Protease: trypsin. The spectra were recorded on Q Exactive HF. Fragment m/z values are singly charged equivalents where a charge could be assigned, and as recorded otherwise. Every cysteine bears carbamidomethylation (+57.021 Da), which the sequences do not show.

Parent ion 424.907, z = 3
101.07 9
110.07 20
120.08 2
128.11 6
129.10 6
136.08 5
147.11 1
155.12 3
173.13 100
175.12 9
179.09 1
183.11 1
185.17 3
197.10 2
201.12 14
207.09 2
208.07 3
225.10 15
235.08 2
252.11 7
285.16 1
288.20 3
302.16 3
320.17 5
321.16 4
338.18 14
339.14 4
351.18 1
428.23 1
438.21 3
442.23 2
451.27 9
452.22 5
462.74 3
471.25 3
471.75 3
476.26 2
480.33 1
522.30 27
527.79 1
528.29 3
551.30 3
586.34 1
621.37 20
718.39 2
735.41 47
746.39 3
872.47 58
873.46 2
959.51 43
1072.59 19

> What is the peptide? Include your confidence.
TVISHNVAIYR, probability 99%

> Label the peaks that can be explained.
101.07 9 ?
110.07 20 imm(H)
120.08 2 ?
128.11 6 ?
129.10 6 ?
136.08 5 imm(Y)
147.11 1 ?
155.12 3 ?
173.13 100 a2
175.12 9 y1
179.09 1 ?
183.11 1 b2-H2O
185.17 3 ?
197.10 2 internal-SH-CO
201.12 14 b2
207.09 2 internal-SH-H2O
208.07 3 ?
225.10 15 internal-SH
235.08 2 ?
252.11 7 internal-HN
285.16 1 internal-NVA
288.20 3 ?
302.16 3 ?
320.17 5 y2-H2O
321.16 4 y2-NH3
338.18 14 y2
339.14 4 internal-SHN
351.18 1 internal-HNV
428.23 1 y7-NH3(2+)
438.21 3 internal-SHNV
442.23 2 ?
451.27 9 y3
452.22 5 ?
462.74 3 ?
471.25 3 y8-H2O(2+)
471.75 3 y8-NH3(2+)
476.26 2 ?
480.33 1 ?
522.30 27 y4
527.79 1 y9-H2O(2+)
528.29 3 y9-NH3(2+)
551.30 3 ?
586.34 1 y10(2+)
621.37 20 y5
718.39 2 y6-NH3
735.41 47 y6
746.39 3 ?
872.47 58 y7
873.46 2 ?
959.51 43 y8
1072.59 19 y9

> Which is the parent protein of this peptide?
NADH-cytochrome b5 reductase (SMACR_08879, A0A8S9A0G8), residues 72 to 82.

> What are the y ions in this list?
y1, y2, y3, y4, y5, y6, y7, y8, y9 and y10.

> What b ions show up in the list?
b2.